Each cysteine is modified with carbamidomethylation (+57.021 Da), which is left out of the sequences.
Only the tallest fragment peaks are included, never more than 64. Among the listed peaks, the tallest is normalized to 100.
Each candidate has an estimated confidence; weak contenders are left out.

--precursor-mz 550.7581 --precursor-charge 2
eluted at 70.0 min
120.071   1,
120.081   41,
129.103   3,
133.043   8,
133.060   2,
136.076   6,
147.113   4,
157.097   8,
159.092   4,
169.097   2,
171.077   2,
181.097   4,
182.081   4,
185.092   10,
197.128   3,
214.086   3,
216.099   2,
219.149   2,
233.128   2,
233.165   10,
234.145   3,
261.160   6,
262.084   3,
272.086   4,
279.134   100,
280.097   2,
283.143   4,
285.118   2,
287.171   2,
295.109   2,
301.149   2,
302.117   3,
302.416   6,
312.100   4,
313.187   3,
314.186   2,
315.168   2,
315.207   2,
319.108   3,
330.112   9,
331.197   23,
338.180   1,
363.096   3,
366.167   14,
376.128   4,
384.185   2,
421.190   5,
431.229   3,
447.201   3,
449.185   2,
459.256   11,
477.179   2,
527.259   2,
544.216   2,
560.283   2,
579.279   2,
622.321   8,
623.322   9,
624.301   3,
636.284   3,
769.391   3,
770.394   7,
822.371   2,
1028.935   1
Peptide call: FLCTGGVSPY
Assignment confidence: 99%
Formula: C50H73N11O15S
Precursor mass error: +0.7 ppm
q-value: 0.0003
Protein match: Complement factor B (CFB, P00751)
Residues: 680-689
Organism: Homo sapiens
Observed mass: 1099.502 Da
Peptide ends: one end was not made by the enzyme
Peak identities:
immonium F	120.08
int GV-CO	129.10
immonium C(cam)	133.04
immonium Y	136.08
int GV	157.10
y1	182.08
int SP	185.09
int TGG	216.10
a2	233.17
b2	261.16
int CT	262.08
y2	279.13
int GGVS	301.15
int TGGV	315.17
int CTG	319.11
y3	366.17
int CTGG	376.13
b3	421.19
y6	579.28
b6	636.28
b8	822.37

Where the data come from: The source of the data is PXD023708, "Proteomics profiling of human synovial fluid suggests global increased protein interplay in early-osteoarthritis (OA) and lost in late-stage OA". Sample species: Homo sapiens. Sample conditions: material: synovial fluid; clinical group: knee osteoarthritis. The peptides come from proteins digested with trypsin. The peptide ions were fragmented by HCD; the mass spectrometer was Q Exactive HF-X.